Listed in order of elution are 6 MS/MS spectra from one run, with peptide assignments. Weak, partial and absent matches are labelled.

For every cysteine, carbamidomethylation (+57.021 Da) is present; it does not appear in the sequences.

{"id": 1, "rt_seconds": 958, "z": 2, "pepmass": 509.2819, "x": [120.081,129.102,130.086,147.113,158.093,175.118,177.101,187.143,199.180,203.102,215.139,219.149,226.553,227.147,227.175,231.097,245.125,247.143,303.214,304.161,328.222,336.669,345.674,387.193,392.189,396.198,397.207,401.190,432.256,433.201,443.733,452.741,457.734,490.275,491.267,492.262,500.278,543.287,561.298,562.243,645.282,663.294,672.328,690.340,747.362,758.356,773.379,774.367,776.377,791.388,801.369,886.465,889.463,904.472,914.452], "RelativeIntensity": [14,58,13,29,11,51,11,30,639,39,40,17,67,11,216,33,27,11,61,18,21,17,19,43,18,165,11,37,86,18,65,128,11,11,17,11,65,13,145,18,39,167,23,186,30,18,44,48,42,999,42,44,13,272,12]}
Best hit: ILTEEERK (0.99)
From protein: 2-amino-4-hydroxy-6-hydroxymethyldihydropteridine diphosphokinase (Ferpe_2027, H9UEY1) | Residues: 23-30
Labelled peaks: 791.388 is y6+; 199.180 is a2+; 904.472 is y7+; 227.175 is b2+; 690.340 is y5+; 396.198 is y6++; 561.298 is y4+; 452.741 is y7++; 432.256 is y3+; 500.278 is prec-H2O++; 443.733 is y7-H2O++; 303.214 is y2+; 129.102 is y1-H2O+; 774.367 is y6-NH3+; 886.465 is y7-H2O+; 773.379 is y6-H2O+; 387.193 is y6-H2O++; 215.139 is internal LT; 203.102 is internal TE-CO; 231.097 is internal TE; 187.143 is internal LT-CO; 147.113 is y1+; 672.328 is y5-H2O+; 328.222 is b3+; 345.674 is y5++; 336.669 is y5-H2O++; 130.086 is y1-NH3+; 543.287 is y4-H2O+

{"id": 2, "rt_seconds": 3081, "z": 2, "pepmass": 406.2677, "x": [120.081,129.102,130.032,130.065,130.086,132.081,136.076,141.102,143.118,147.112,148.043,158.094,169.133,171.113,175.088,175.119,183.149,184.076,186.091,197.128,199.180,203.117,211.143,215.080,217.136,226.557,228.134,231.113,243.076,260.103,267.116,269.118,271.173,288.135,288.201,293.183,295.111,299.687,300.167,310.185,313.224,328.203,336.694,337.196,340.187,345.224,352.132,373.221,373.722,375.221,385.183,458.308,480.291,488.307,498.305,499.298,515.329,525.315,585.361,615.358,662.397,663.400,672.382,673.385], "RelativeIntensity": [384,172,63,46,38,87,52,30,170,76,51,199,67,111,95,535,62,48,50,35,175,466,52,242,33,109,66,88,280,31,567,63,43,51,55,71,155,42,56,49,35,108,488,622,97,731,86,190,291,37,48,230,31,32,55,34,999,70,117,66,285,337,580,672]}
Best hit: IIPIEVK (0.75) or LIPIEVK (0.10)
Labelled peaks (best match): 199.180 is a2+; 129.102 is y1-H2O+; 585.361 is y5+; 147.112 is y1+; 293.183 is y5++; 130.086 is y1-NH3+; 375.221 is y3+; 488.307 is y4+
Likely co-fragmented peptide: M(ox)FGIGIR, charge 2, m/z 405.22; its peaks: 175.119 is y1+; 288.201 is y2+; 295.111 is b2+; 345.224 is y3+; 352.132 is b3+; 458.308 is y4+; 515.329 is y5+; 662.397 is y6+

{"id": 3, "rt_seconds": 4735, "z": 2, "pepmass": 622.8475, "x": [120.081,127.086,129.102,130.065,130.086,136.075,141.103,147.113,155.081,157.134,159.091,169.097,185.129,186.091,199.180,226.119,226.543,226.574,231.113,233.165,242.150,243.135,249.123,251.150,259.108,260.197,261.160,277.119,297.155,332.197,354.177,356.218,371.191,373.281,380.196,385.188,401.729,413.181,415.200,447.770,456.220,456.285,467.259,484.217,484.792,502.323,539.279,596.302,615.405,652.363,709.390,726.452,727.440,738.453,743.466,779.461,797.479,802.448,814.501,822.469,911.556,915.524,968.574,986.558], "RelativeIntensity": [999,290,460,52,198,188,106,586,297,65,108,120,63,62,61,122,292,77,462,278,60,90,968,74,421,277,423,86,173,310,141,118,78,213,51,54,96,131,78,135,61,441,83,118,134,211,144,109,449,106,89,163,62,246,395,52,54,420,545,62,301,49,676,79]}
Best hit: EFGPAQLEILK (0.99)
From protein: GMP synthase [glutamine-hydrolyzing] (guaA, H9UA61) | Residues: 103-113
Labelled peaks: 120.081 is imm(F); 249.123 is a2+; 968.574 is y9+; 147.113 is y1+; 814.501 is y7+; 129.102 is y1-H2O+; 615.405 is y5+; 456.285 is y8++; 259.108 is b2-H2O+; 743.466 is y6+; 911.556 is y8+; 155.081 is internal GP; 127.086 is internal GP-CO; 260.197 is y2+; 373.281 is y3+; 502.323 is y4+; 130.086 is y1-NH3+; 297.155 is internal PAQ; 539.279 is internal PAQLE; 354.177 is internal GPAQ; 447.770 is y8-NH3++; 484.792 is y9++; 413.181 is b4-H2O+; 226.119 is internal GPA; 169.097 is internal PA; 484.217 is b5-H2O+; 356.218 is internal LEI; 141.103 is internal PA-CO; 652.363 is internal PAQLEI; 243.135 is internal LE; 277.119 is b2+; 371.191 is internal QLE; 242.150 is internal QL; 797.479 is y7-NH3+

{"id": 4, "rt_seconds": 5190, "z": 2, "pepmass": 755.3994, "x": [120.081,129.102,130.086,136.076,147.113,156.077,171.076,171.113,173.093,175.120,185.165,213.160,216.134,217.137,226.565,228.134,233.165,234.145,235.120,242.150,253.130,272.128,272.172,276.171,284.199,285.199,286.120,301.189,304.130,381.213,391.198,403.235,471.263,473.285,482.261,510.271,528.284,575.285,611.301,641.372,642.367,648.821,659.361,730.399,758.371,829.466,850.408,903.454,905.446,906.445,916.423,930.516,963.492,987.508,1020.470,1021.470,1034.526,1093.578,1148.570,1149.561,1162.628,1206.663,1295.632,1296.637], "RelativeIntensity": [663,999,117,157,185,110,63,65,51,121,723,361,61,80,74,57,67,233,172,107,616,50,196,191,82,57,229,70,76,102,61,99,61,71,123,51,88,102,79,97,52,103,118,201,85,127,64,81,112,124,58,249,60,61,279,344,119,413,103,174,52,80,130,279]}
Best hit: ATMIYTVAWAINR (0.99)
From protein: Carbohydrate ABC transporter substrate-binding protein, CUT1 family (Ferpe_1601, H9UDR7) | Residues: 289-301
Labelled peaks: 1093.578 is y9+; 930.516 is y8+; 286.120 is b3-H2O+; 730.399 is y6+; 136.076 is imm(Y); 829.466 is y7+; 175.120 is y1+; 659.361 is y5+; 1206.663 is y10+; 304.130 is b3+; 473.285 is y4+; 173.093 is b2+

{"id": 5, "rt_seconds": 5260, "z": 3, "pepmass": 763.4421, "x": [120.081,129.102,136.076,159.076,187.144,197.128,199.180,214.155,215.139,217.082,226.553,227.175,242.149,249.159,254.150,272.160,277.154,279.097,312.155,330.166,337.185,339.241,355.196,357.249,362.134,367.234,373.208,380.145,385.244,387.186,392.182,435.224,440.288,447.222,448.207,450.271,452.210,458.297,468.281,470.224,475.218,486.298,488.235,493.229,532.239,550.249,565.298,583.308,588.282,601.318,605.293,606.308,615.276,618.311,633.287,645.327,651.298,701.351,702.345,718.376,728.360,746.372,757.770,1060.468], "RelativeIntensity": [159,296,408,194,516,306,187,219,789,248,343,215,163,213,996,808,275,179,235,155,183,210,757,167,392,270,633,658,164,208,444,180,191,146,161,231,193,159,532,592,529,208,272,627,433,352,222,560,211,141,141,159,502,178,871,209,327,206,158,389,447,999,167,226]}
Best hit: QLLNILHIIHLYNEIKEGK (0.60)
Labelled peaks: 136.076 is imm(Y); 129.102 is y1-H2O+; 214.155 is a2+; 757.770 is prec-NH3+++; 242.149 is b2+

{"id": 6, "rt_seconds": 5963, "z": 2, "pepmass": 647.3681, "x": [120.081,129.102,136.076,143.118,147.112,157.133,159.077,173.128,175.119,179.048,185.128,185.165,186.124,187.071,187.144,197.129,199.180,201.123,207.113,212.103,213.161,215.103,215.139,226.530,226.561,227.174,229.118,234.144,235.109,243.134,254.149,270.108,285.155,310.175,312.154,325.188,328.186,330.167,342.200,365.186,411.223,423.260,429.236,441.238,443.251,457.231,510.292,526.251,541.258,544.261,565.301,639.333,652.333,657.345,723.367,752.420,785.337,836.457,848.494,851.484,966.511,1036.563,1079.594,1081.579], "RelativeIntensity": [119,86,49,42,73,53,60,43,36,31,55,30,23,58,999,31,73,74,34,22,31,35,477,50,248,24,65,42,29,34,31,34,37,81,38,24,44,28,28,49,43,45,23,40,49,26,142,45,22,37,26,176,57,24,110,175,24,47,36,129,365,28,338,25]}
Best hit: TLIDVLESLYK (0.99)
From protein: Phosphomannomutase (Ferpe_1295, H9UCY0) | Residues: 435-445
Labelled peaks: 187.144 is a2+; 215.139 is b2+; 966.511 is y8+; 1079.594 is y9+; 639.333 is y5+; 752.420 is y6+; 510.292 is y4+; 851.484 is y7+; 129.102 is y1-H2O+; 310.175 is y2+; 201.123 is internal SL; 147.112 is y1+; 199.180 is internal LI-CO; 229.118 is internal ID; 443.251 is b4+; 136.076 is imm(Y); 423.260 is y3+; 328.186 is internal IDV; 173.128 is internal SL-CO; 312.154 is internal LES-H2O; 215.103 is internal DV; 243.134 is internal LE; 197.129 is b2-H2O+; 213.161 is internal VL; 185.165 is internal VL-CO; 330.167 is internal LES; 342.200 is internal LID; 457.231 is internal DVLE; 227.174 is internal LI; 429.236 is internal VLES

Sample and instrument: The sample is from Fervidobacterium pennivorans DSM 9078. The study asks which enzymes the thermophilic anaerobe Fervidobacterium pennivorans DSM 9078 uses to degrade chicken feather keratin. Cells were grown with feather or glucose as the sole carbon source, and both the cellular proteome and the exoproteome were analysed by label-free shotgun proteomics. Conditions of this sample: strain: DSM 9078; genome: CP003260. Protease: trypsin. The experiment used Orbitrap Exploris 480 as its mass spectrometer.